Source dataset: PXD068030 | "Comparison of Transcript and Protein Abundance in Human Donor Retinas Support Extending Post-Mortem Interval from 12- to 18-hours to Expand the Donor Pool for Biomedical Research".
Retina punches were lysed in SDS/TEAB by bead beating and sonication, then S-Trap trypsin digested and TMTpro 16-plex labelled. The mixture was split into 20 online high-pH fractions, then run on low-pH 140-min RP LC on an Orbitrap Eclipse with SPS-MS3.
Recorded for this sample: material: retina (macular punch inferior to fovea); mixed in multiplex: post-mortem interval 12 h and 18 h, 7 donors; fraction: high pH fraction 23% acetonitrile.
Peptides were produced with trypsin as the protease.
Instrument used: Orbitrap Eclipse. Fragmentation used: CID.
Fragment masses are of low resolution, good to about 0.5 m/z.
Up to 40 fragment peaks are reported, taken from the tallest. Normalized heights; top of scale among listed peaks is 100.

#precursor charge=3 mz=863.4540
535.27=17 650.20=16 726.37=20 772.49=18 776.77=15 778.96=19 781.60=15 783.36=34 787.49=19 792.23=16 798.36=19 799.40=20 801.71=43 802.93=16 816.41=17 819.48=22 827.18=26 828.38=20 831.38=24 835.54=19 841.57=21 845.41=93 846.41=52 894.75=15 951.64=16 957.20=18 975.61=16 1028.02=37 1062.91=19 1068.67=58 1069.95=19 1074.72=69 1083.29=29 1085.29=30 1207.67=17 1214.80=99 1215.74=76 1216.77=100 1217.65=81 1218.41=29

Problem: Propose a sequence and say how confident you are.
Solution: (+304.21)-DDK(+304.21)GSTSSTSGSSGSSTK(+304.21)
Certainty: 99%

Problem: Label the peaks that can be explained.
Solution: 726.37 is y4, 783.36 is y5, 1028.02 is y16²⁺, 1085.29 is y17²⁺, 535.27 is b2, 816.41 is b11²⁺, 975.61 is b15²⁺, 1069.95 is b17²⁺, 778.96 is b10-H2O²⁺

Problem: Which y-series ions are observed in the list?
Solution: y4, y5, y16 and y17.

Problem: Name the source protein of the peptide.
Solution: SAFB-like transcription modulator (SLTM, Q9NWH9), residues 367 to 384.